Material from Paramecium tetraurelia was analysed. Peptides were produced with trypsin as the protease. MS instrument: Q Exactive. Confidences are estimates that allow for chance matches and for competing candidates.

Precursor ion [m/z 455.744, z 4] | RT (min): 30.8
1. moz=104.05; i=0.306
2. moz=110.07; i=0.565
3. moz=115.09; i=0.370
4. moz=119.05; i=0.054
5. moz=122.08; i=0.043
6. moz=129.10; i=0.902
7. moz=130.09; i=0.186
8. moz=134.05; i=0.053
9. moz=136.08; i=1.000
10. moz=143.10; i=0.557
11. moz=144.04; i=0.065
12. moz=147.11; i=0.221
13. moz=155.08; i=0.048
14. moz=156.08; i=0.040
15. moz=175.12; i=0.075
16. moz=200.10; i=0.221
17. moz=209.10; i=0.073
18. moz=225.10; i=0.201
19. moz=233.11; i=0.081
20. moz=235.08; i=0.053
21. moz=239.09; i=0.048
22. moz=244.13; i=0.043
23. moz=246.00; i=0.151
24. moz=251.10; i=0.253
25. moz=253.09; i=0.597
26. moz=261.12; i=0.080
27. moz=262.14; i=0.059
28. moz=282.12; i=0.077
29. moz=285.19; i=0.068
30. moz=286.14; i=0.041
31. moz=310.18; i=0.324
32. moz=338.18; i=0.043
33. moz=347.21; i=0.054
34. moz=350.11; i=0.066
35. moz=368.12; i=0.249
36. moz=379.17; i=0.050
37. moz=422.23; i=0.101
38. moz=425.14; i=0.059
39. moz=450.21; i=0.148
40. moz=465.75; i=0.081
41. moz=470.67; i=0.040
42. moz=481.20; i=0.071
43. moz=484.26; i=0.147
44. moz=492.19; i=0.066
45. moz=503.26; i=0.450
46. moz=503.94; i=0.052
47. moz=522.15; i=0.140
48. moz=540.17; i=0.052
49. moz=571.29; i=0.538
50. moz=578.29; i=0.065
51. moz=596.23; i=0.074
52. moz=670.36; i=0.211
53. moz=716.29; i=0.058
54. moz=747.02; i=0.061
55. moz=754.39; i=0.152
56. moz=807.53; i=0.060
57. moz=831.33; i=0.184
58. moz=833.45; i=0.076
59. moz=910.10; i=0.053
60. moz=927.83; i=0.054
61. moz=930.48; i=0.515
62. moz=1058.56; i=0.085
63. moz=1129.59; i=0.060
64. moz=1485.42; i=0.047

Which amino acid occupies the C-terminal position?
R = arginine.

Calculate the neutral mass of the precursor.
A neutral mass of 1818.947 Da follows from (m/z − 1.00728) × 4.

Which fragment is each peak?
175.12: y1 +R, 347.21: y3 +TA, 484.26: y4 +H, 571.29: y5 +S, 670.36: y6 +V, 930.48: y8 +PY, 465.75: y8++, 1058.56: y9 +K, 1129.59: y10 +A, 754.39: y14++, 503.26: y14+++, 200.10: b3 +AAG, 115.09: a2, 155.08: PG internal, 209.10: HA internal, 225.10: SH internal, 261.12: PY internal, 282.12: GSH internal, 379.17: PGSH internal, 450.21: PGSHA internal, 110.07: imm H, 136.08: imm Y

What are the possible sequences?
AAGLPGSHAKPYVSHTAR
Probability: 99%